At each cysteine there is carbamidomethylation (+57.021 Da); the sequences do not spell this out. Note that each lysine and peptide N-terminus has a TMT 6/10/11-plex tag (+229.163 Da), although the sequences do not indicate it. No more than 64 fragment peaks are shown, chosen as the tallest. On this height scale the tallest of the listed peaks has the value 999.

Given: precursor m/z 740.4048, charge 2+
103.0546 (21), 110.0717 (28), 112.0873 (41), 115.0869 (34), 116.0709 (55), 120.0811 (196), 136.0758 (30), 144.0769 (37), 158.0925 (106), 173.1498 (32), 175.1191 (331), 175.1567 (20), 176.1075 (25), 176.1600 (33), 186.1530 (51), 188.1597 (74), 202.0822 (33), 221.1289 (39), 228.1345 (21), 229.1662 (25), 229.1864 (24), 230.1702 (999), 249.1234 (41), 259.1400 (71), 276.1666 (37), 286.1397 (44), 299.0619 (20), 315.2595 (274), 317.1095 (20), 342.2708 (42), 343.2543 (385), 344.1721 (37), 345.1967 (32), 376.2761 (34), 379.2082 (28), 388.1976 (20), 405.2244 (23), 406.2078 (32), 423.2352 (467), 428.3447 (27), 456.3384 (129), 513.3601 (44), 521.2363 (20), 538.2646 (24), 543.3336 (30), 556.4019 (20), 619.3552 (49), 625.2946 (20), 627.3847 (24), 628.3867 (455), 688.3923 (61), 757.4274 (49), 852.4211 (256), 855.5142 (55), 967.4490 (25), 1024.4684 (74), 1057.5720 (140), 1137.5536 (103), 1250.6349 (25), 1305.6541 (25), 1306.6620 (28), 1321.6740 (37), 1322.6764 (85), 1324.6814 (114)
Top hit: ILGDINSDFTR
Conf.: 99%
Other candidates: nothing close
Modified residues: only the fixed ones
Chemical formula: C62[13C]4H107N16[15N]O21
Precursor error: +1.2 ppm
Explained intensity: 78%
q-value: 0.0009
Species: Mus musculus
Neutral mass: 1478.795 Da
Peak labels:
175.12,y1
276.17,y2
423.24,y3
538.26,y4
625.29,y5
852.42,y7
967.45,y8
1024.47,y9
1137.55,y10
343.25,b1
456.34,b2
513.36,b3
628.39,b4
855.51,b6
1057.57,b8
158.09,y1-NH3
259.14,y2-NH3
405.22,y3-H2O
406.21,y3-NH3
521.24,y4-NH3
315.26,a1
428.34,a2
202.08,internal NS
221.13,internal FT-CO
228.13,internal IN
249.12,internal FT
286.14,internal LGD
317.11,internal NSD
112.09,immonium R-NH3
120.08,immonium F
230.17,tag ion

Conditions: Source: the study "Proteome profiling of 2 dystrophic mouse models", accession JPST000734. The analysed material came from Mus musculus. The sample: strain: C57BL/6 background; material: tibialis anterior muscle; health: mixed: healthy and Duchenne muscular dystrophy models; time: 80 weeks of age; multiplexed genotypes: wild type, mdx, mdx52 (3 mice each); fraction: IEF fraction 22. Digested with trypsin. Mass spectrometer: Q Exactive. Fragmentation method: HCD.